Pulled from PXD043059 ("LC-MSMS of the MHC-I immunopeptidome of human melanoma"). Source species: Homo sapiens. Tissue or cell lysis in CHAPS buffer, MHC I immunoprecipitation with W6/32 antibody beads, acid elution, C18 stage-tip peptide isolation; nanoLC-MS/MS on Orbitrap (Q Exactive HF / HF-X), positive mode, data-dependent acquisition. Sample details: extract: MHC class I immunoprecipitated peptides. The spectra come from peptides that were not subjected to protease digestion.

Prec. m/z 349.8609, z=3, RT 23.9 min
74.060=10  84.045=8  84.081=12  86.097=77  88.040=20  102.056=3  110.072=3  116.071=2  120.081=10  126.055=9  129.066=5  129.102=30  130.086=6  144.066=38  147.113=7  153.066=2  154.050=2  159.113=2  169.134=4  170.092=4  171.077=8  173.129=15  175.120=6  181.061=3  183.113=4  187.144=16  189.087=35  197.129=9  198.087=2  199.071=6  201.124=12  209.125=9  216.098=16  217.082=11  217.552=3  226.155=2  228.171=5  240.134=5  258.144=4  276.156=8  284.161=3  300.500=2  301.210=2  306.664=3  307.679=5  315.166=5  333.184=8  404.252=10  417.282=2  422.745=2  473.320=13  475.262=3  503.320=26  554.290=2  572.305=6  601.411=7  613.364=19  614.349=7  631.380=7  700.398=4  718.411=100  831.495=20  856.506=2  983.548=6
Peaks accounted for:
147.113 → y1
74.060 → y1(2+)
276.156 → y2
404.252 → y3
503.320 → y4
631.380 → y5
718.411 → y6
831.495 → y7
217.082 → b2
129.102 → y1-H2O
130.086 → y1-NH3
258.144 → y2-H2O
613.364 → y5-H2O
614.349 → y5-NH3
307.679 → y5-NH3(2+)
700.398 → y6-H2O
199.071 → b2-H2O
88.040 → a1
189.087 → a2
173.129 → int. IS-CO
183.113 → int. IS-H2O
198.087 → int. SQ-H2O
201.124 → int. IS
216.098 → int. SQ
228.171 → int. VK
315.166 → int. SQV
84.045 → imm E-H2O
84.081 → imm K-NH3
86.097 → imm L/I
102.056 → imm E
Call: DTISQVKEK (99%)
Elemental formula: C44H78N12O17; Monoisotopic mass: 1046.5608 Da; Intensity explained: 71%; Cleavages seen: 7 of 8; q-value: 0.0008; Observed mass: 1046.561 Da